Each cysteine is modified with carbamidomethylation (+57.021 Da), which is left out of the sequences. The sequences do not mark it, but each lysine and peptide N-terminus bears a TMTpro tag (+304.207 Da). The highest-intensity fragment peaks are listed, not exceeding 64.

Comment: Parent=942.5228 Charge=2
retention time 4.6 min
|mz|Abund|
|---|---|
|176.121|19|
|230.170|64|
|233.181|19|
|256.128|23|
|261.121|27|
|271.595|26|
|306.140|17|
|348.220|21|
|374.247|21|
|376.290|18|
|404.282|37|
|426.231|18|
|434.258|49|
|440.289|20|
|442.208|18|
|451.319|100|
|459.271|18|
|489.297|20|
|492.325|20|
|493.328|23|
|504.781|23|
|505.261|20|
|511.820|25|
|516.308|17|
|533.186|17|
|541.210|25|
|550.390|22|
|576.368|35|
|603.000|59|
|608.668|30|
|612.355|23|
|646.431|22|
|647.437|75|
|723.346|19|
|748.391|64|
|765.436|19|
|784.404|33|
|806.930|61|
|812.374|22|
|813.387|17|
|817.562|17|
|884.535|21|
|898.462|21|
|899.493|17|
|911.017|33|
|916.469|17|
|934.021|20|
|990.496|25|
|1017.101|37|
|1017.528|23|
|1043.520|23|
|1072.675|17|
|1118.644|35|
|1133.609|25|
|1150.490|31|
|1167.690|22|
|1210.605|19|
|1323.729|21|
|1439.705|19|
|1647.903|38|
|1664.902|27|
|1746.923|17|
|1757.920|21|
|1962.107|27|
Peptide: EM[Oxidation]SGSPASGIPVK (confident)
Mods: oxidation on M2
Intensity explained: 19%
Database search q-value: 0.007
Fragment assignments: 451.32 (y1), 647.44 (y3), 434.26 (b1), 812.37 (b5), 550.39 (y2), 934.02 (parent-NH3^2), 1072.68 (y8), 916.47 (b7-CH4SO), 817.56 (y5)

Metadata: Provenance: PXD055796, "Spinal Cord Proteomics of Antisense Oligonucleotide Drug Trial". The sample comes from Homo sapiens. Recorded for this sample: run type: fraction series; material: spinal cord tissue; extract: high-pH reversed-phase peptide fraction; fraction: 87. Digestion of the proteins employed trypsin. Which instrument and fragmentation? Orbitrap Astral and HCD.